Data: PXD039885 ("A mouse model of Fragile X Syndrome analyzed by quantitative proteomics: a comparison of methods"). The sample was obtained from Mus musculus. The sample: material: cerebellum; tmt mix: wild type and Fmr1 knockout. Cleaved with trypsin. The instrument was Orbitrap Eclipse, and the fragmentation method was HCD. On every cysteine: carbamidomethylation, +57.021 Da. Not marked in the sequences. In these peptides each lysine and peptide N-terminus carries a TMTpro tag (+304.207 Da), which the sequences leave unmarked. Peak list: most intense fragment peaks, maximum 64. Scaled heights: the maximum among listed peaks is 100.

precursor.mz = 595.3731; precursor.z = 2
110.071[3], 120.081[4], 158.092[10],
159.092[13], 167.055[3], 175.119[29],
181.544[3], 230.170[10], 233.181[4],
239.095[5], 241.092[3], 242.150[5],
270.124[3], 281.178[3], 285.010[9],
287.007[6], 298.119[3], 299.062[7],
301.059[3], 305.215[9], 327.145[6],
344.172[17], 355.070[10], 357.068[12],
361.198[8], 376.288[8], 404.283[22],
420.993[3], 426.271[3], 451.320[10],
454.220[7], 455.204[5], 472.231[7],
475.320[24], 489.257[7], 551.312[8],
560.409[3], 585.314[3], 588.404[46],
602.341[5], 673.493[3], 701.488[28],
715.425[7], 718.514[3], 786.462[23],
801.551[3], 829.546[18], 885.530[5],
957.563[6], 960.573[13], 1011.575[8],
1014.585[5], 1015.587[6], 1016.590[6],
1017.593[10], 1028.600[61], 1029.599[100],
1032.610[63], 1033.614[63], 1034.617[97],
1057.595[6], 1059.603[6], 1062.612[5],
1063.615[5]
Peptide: VALIQWR
Certainty: near certain, 99%
Chemical formula: C50[13C]7H93N13[15N]2O12
Explained intensity: 33%
Bond coverage: 6 of 6
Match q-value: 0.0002
Neutral mass: 1188.732 Da
Order taken from the database: none
Fragment matches:
158.092	y1-NH3
159.092	Imm-W
175.119	y1
305.215	tag ion
344.172	y2-NH3
361.198	y2
376.288	a1
404.283	b1
426.271	int. ALIQ
472.231	y3-NH3
475.320	b2
489.257	y3
560.409	a3
585.314	y4-NH3
588.404	b3
602.341	y4
673.493	a4
701.488	b4
715.425	y5
786.462	y6
801.551	a5
829.546	b5